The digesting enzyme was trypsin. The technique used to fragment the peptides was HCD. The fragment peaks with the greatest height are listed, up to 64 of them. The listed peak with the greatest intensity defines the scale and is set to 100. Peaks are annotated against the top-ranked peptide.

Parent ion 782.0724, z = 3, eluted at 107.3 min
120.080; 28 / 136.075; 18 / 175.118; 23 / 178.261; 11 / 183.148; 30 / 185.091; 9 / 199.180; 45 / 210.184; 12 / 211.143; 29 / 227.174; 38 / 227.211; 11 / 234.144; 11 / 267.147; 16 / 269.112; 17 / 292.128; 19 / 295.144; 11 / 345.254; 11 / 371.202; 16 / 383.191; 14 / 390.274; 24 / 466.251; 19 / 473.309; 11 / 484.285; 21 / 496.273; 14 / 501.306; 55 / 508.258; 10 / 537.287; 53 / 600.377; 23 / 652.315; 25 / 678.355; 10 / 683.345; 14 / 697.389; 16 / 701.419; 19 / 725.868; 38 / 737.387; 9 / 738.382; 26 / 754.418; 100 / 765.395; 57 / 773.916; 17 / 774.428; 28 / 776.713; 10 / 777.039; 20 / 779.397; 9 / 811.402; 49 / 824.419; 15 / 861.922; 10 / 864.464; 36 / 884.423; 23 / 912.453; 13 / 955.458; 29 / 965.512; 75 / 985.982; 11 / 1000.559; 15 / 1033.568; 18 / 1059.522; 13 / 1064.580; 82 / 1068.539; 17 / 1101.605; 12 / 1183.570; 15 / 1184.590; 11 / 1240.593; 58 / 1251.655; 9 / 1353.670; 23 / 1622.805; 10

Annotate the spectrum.
234.144	y(2)+ +SK
371.202	y(3)+ +H
484.285	y(4)+ +L
1000.559	y(9)+
1101.605	y(10)+ +T
811.402	y(14)++
861.922	y(15)++ +T
912.453	y(16)++ +T
985.982	y(17)++ +F
1059.522	y(18)++ +F
227.174	b(2)+ +LL
199.180	a(2)+
120.080	imm F

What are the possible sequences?
1) LLFFTTPFEM[Oxidation]TGQFAILHSK | 99%

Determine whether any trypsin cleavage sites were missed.
None were missed.